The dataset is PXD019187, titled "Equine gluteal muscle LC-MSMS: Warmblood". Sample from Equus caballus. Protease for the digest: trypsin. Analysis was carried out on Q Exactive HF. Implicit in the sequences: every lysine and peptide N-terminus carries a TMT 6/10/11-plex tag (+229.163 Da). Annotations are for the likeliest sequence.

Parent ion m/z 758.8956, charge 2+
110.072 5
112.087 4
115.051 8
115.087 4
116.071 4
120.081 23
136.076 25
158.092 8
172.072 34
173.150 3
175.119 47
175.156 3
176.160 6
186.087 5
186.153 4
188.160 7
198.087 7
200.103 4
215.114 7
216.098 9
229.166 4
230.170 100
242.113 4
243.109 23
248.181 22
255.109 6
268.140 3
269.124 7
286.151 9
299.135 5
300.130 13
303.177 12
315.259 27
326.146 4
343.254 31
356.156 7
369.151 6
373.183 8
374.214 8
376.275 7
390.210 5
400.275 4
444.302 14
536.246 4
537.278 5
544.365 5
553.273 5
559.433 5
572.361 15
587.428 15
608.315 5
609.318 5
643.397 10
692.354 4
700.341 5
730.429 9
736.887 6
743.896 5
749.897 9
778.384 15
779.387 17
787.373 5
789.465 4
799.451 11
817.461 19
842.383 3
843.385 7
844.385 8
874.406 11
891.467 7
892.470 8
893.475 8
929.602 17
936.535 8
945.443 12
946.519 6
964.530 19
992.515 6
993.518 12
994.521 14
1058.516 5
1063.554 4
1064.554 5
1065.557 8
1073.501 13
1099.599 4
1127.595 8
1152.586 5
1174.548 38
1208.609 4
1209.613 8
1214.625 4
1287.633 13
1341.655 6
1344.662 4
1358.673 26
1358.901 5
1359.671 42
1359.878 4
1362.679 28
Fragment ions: 230.170 (cleaved tag), 175.119 (y1), 1174.548 (y10), 343.254 (b1), 315.259 (a1), 136.076 (imm Y), 120.081 (imm F), 817.461 (b6), 964.530 (b7), 572.361 (b3), 444.302 (b2), 1073.501 (y9), 303.177 (y2), 945.443 (y8), 799.451 (b6-H2O), 874.406 (y7), 643.397 (b4), 286.151 (y2-NH3), 730.429 (b5), 749.897 (parent-H2O 2+), 1127.595 (b8), 158.092 (y1-NH3), 373.183 (y3-NH3), 936.535 (a7), 946.519 (b7-H2O), 553.273 (y4), 787.373 (y6), 390.210 (y3), 544.365 (a3), 700.341 (y5), 112.087 (imm R-NH3), 536.246 (y4-NH3), 1214.625 (b9), 789.465 (a6), 1099.599 (a8)
Peptide call: LTQASSFYSQR (confident)
Modified residues: only the fixed ones
Residues whose order the peaks leave open: none